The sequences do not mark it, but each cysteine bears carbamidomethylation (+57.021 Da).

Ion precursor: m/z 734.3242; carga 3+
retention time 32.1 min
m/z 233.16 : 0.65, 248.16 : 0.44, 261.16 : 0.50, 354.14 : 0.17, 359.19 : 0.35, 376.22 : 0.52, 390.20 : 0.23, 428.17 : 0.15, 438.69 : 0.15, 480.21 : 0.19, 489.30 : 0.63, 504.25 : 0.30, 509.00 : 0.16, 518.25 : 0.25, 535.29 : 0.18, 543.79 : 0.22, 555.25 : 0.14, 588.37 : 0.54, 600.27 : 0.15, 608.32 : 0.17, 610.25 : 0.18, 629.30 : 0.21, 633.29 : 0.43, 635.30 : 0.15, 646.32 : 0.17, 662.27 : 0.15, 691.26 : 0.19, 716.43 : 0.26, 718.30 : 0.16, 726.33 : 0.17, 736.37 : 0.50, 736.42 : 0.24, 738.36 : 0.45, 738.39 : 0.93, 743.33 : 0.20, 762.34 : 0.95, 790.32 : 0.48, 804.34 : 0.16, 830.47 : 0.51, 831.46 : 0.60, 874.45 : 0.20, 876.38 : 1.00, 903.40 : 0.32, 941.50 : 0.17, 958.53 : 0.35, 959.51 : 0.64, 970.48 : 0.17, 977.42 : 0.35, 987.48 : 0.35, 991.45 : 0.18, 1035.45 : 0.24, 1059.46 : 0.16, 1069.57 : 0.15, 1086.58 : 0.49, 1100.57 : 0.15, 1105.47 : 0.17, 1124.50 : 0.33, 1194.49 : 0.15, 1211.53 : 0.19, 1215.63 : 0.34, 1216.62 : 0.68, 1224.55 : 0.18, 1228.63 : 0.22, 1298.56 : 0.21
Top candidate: VSGDSSEQISSFTNEESQNR - 99%
Mods: none
Elemental formula: C87H137N27O40
Calculated monoisotopic mass: 2199.9516 Da
Matched intensity: 28%
Bond coverage: 10 of 19
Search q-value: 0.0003
Measured neutral mass: 2199.951 Da
Order not fixed by the main ion series: V1-E7, S17-R20
Peak assignments: [(428.17, "b5-18"), (438.69, "y7^2"), (480.21, "y8-18^2"), (504.25, "y4"), (633.29, "y5"), (662.27, "b7"), (762.34, "y6"), (790.32, "b8"), (876.38, "y7"), (903.40, "b9"), (977.42, "y8"), (1059.46, "b11-18"), (1124.50, "y9"), (1194.49, "y10-17"), (1211.53, "y10"), (1224.55, "b12"), (1298.56, "y11")]

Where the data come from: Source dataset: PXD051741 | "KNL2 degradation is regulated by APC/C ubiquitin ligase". Organism of origin: Arabidopsis thaliana. Recorded for this sample: extract: IgG bead affinity purification, in-gel tryptic digest. Proteolysis was carried out with trypsin. Spectra were acquired on maXis.